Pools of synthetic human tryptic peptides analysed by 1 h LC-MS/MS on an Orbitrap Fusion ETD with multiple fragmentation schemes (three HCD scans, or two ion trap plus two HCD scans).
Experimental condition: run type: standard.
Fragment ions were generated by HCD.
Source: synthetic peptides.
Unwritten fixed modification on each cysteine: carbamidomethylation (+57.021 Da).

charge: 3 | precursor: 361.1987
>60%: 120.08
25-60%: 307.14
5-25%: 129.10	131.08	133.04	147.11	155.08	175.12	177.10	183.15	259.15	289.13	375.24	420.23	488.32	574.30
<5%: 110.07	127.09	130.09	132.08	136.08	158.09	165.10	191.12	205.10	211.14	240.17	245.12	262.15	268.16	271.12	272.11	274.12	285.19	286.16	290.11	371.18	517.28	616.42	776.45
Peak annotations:
y1 175.12
y2 262.15
y3 375.24
y4 488.32
y5 616.42
y6 776.45
y1-NH3 158.09
y2-NH3 245.12
a2 131.08
CK internal 289.13
imm(F) 120.08
imm(C(cam)) 133.04
Plausible peptides:
#1 SAFCKIISR | 99%
Modifications: only the fixed ones; Formula: C47H80N14O13S; Error: -0.7 ppm; Share of listed intensity explained: 49%; Precursor neutral mass: 1080.574 Da